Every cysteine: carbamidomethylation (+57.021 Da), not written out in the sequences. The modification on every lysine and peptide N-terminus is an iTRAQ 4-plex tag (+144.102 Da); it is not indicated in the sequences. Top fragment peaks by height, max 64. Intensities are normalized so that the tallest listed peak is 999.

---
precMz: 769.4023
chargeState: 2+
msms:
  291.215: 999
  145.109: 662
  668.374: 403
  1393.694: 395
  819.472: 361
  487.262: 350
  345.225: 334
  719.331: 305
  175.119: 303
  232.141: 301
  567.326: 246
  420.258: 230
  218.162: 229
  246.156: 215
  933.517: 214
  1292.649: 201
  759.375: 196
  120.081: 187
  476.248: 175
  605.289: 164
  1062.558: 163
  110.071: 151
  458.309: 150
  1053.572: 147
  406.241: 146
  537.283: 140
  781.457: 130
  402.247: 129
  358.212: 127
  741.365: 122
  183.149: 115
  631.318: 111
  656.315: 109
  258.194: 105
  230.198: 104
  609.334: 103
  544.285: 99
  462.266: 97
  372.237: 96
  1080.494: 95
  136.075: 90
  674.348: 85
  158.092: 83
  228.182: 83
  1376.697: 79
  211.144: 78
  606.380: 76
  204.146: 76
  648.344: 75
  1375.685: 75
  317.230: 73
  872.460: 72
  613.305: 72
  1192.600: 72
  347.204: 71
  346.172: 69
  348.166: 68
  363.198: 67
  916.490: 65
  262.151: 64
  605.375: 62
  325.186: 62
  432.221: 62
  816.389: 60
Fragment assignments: {"175.119": "y1 +R", "262.151": "y2 +S", "363.198": "y3 +T", "462.266": "y4 +V", "609.334": "y5 +F", "819.472": "y7 +PI", "933.517": "y8 +N", "1062.558": "y9 +E", "1292.649": "y11 +TE", "246.156": "b1 +T", "347.204": "b2 +T", "476.248": "b3 +E", "605.289": "b4 +E", "719.331": "b5 +N", "816.389": "b6 +P", "158.092": "y1-NH3", "346.172": "y3-NH3", "916.490": "y8-NH3", "218.162": "a1", "325.186": "int NPI", "358.212": "int PIF", "120.081": "immonium F", "145.109": "tag ion"}
Putative IDs:
1. TTEENPIFVTSR, probability 0.99
Chemical formula: C64[13C]3H108N17[15N]O23 | Theoretical neutral mass: 1536.7906 Da | Error: -0.3 ppm | Backbone bonds with an ion: 11 of 11 | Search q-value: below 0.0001 | Taxon: Mus musculus | Neutral mass: 1536.790 Da | Order taken from the database: none

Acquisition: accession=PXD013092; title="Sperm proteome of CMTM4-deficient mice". Sample: Mus musculus. Experimental condition: material: sperm; itraq mix: Cmtm4 knockout and wild type. Digestion of the proteins employed trypsin. The data come from Q Exactive.